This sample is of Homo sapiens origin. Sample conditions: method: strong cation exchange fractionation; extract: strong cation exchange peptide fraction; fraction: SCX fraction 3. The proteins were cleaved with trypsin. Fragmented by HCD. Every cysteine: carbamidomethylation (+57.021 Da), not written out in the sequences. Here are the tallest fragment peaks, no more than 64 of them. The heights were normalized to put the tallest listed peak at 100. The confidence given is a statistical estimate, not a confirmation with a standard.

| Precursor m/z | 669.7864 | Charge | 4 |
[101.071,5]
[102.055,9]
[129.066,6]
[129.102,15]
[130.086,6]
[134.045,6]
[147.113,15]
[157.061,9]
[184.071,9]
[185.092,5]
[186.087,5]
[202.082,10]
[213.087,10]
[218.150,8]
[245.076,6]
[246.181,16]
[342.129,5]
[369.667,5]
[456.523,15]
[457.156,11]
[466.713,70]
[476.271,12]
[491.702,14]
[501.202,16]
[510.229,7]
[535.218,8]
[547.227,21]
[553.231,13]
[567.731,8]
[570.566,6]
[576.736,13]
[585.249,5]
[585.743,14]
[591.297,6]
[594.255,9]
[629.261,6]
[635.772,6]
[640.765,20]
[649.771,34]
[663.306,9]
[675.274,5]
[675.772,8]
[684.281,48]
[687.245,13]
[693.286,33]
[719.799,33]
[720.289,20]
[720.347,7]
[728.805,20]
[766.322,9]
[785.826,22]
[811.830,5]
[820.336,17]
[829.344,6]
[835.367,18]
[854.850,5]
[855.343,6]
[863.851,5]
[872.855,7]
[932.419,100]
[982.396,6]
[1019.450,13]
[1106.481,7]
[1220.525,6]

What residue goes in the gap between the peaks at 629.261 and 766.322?
They sit 137.061 apart, and that matches histidine (H) (residue mass 137.059).

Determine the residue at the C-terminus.
K, that is, lysine.

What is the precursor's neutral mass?
(m/z − 1.00728) × 4 = 2675.116 Da.

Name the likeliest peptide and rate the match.
NDRDQHTDSTQSANSSPDEDTEVK (99%)

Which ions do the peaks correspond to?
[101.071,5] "imm. Q"
[102.055,9] "imm. E"
[129.066,6] "n/a"
[129.102,15] "y1-H2O"
[130.086,6] "y1-NH3"
[134.045,6] "n/a"
[147.113,15] "y1"
[157.061,9] "n/a"
[184.071,9] "n/a"
[185.092,5] "int. SP"
[186.087,5] "int. AN"
[202.082,10] "a2"
[213.087,10] "int. PD"
[218.150,8] "n/a"
[245.076,6] "int. DE"
[246.181,16] "y2"
[342.129,5] "int. PDE"
[369.667,5] "n/a"
[456.523,15] "n/a"
[457.156,11] "int. PDED"
[466.713,70] "y8(2+)"
[476.271,12] "y4"
[491.702,14] "b8(2+)"
[501.202,16] "b4"
[510.229,7] "y9(2+)"
[535.218,8] "b9(2+)"
[547.227,21] "n/a"
[553.231,13] "b15(3+)"
[567.731,8] "n/a"
[570.566,6] "n/a"
[576.736,13] "b10-H2O(2+)"
[585.249,5] "n/a"
[585.743,14] "b10(2+)"
[591.297,6] "y5"
[594.255,9] "n/a"
[629.261,6] "b5"
[635.772,6] "n/a"
[640.765,20] "b11-H2O(2+)"
[649.771,34] "b11(2+)"
[663.306,9] "n/a"
[675.274,5] "n/a"
[675.772,8] "n/a"
[684.281,48] "b12-H2O(2+)"
[687.245,13] "int. PDEDTE"
[693.286,33] "b12(2+)"
[719.799,33] "b13-H2O(2+)"
[720.289,20] "b13-NH3(2+)"
[720.347,7] "y6"
[728.805,20] "b13(2+)"
[766.322,9] "b6"
[785.826,22] "b14(2+)"
[811.830,5] "n/a"
[820.336,17] "b15-H2O(2+)"
[829.344,6] "b15(2+)"
[835.367,18] "y7"
[854.850,5] "n/a"
[855.343,6] "n/a"
[863.851,5] "b16-H2O(2+)"
[872.855,7] "b16(2+)"
[932.419,100] "y8"
[982.396,6] "b8"
[1019.450,13] "y9"
[1106.481,7] "y10"
[1220.525,6] "y11"

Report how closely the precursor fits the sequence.
Calculation gives m/z 669.7868, hence an error of -0.5 ppm.

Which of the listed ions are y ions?
y1, y2, y4, y5, y6, y7, y8, y9, y10 and y11.

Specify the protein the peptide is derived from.
Histone-lysine N-methyltransferase 2A (KMT2A, Q03164), residues 2377 to 2400.

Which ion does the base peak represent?
m/z 932.419 is assigned as y8, that is, the last 8 residues (PDEDTEVK), charge 1+.